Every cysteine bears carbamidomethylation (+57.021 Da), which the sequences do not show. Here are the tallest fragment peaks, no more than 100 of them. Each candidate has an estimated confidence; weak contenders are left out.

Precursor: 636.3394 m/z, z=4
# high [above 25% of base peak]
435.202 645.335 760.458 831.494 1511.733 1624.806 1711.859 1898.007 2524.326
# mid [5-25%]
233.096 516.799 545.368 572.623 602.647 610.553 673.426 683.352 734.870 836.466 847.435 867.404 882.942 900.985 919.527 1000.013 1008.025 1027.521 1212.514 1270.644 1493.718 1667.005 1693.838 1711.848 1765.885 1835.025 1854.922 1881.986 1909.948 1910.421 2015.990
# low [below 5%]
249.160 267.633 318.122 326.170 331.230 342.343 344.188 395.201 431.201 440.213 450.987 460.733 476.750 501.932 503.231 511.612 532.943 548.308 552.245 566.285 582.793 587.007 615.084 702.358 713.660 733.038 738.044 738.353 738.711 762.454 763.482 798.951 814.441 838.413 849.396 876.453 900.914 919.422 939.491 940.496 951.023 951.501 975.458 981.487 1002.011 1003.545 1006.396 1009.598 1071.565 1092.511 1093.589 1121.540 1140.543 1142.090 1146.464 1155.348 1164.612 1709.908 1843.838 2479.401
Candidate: RDYPLPDVAHVTM[+15.9949]LSASQK[+86.0368]ALK - likely or RDYPLPDVAHVTM[+15.9949]LSASQKALK[+86.0368] - unlikely
Positional isomers that this scan does not fully resolve.
Source protein: Cytochrome c oxidase subunit 4 isoform 1, mitochondrial (Cox4i1, P19783) | Observed mass: 2541.328 Da
Marked peaks under the best match:
331.230 → y3
545.368 → y4
673.426 → y5
760.458 → y6
831.494 → y7
900.985 → y16++
1898.007 → y17
435.202 → b3
645.335 → b5
1027.521 → b9
582.793 → b10++
1511.733 → b13
1624.806 → b14
1711.848 → b15
738.044 → b19+++
1142.090 → b20++
940.496 → y17-H2O++
1493.718 → b13-H2O
1693.838 → b15-H2O
882.942 → b16-H2O++
326.170 → internal LPD

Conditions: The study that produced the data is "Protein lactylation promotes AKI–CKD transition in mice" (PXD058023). Sample from Mus musculus. Conditions of this sample: material: kidney. The digestion used trypsin. The experiment used timsTOF Pro as its mass spectrometer. Peaks come from MaxQuant's processed lists, in which most multiply charged fragments are given as 1+.